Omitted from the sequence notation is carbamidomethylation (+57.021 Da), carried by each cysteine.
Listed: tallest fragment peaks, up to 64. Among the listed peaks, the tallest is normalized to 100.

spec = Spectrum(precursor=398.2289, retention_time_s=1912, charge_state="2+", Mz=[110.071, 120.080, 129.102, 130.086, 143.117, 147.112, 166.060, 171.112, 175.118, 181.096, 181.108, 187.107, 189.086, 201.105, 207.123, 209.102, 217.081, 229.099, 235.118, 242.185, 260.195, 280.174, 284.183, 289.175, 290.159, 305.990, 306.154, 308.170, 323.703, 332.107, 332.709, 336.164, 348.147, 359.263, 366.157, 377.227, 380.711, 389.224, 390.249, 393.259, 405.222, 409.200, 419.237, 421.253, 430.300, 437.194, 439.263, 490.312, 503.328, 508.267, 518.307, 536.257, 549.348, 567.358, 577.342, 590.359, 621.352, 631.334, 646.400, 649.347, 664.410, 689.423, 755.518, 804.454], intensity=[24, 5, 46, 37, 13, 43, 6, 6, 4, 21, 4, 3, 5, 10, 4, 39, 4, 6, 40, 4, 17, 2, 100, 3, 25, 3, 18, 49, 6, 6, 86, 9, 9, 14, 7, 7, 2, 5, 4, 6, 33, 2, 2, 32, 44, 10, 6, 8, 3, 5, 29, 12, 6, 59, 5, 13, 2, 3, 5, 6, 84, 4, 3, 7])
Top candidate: MPHAVLK (confidence 99%)
Precursor mass error: -5.1 ppm; Intensity explained: 83%; Bonds covered: 6 of 6; Source protein: Pre-mRNA-processing-splicing factor 8 (PRPF8, Q6P2Q9); Protein positions: 95-101; Measured neutral mass: 794.443 Da; Order not fixed by the main ion series: none
Marked peaks:
- 110.07: imm. H
- 129.10: y1-H2O
- 130.09: y1-NH3
- 143.12: internal AV-CO
- 147.11: y1
- 171.11: internal AV
- 181.11: internal HA-CO
- 201.11: a2
- 207.12: internal PH-CO
- 209.10: internal HA
- 229.10: b2
- 235.12: internal PH
- 242.19: y2-H2O
- 260.20: y2
- 284.18: y5 2+
- 306.15: internal PHA
- 308.17: internal HAV
- 332.71: y6 2+
- 348.15: b3-H2O
- 359.26: y3
- 366.16: b3
- 389.22: precursor-H2O 2+
- 405.22: internal PHAV
- 409.20: a4
- 421.25: internal HAVL
- 430.30: y4
- 437.19: b4
- 508.27: a5
- 518.31: internal PHAVL
- 536.26: b5
- 567.36: y5
- 621.35: a6
- 631.33: b6-H2O
- 649.35: b6
- 664.41: y6

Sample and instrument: The sample under study is from Homo sapiens. Note that fragmentation was by HCD.